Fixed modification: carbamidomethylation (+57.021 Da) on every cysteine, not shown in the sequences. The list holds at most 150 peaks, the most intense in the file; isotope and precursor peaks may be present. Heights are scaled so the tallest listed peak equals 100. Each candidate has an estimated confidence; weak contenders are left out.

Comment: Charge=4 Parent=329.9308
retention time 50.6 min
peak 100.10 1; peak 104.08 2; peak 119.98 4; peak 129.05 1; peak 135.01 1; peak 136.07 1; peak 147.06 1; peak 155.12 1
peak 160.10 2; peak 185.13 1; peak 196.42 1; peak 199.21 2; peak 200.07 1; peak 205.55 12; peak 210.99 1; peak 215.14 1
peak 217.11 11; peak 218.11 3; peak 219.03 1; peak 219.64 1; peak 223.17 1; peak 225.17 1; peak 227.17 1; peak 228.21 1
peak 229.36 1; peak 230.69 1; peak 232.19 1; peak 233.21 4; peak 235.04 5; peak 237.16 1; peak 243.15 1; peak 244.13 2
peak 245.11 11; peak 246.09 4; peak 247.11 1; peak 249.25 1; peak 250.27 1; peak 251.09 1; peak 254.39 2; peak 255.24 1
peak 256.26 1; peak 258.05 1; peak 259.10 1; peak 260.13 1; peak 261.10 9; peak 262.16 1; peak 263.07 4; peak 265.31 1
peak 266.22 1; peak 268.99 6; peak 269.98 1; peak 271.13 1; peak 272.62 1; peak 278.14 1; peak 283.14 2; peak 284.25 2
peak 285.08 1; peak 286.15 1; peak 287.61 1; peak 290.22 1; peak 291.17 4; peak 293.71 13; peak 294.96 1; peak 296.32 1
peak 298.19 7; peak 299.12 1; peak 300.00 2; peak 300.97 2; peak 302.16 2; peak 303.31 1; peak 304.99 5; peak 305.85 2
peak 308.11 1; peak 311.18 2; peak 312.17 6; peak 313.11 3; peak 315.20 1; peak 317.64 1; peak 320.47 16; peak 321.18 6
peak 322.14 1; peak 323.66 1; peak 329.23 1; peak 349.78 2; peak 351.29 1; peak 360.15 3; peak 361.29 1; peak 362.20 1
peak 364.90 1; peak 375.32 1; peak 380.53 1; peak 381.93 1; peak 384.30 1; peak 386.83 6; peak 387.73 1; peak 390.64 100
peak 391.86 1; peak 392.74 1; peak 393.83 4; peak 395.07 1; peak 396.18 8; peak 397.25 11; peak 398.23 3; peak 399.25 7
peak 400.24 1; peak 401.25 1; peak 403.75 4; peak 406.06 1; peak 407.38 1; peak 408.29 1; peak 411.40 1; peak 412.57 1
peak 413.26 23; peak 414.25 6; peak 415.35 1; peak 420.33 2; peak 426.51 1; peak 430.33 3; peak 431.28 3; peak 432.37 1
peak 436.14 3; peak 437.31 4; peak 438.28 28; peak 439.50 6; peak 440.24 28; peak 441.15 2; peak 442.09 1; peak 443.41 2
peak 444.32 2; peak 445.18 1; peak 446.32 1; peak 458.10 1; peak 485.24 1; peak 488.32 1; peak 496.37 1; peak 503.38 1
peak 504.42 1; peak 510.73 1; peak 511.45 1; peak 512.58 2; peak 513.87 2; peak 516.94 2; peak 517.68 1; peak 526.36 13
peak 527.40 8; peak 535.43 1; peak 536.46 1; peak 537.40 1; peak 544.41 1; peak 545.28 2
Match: K[Label:13C(6)15N(2)]GPFVDEHLMK[Label:13C(6)15N(2)], 85%
PTMs: a heavy SILAC label on K1 and a heavy SILAC label on K11
Chemical formula: C47[13C]12H93N11[15N]4O16S
Theoretical neutral mass: 1315.6929 Da
Mass error: +0.9 ppm
Bonds covered: 4 of 10
Source protein: Small ribosomal subunit protein uS19 (rpsS, A6QJ88)
Organism: Staphylococcus aureus
Neutral mass: 1315.694 Da
Order taken from the database: K1-P3, D6-H8, L9-K11
Ion assignments: 390.64 y6^2 | 438.28 b4 | 440.24 y7^2 | 399.25 y3 | 291.17 b3 | 104.08 M immonium | 400.24 y3+i

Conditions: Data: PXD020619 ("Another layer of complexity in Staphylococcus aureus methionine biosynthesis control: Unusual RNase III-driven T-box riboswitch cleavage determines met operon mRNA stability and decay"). The sample was obtained from Staphylococcus aureus subsp. aureus str. Newman. Proteins were proteolysed with trypsin. The fragments were produced by CID. Low-resolution MS/MS; allow 0.5 m/z on fragment masses.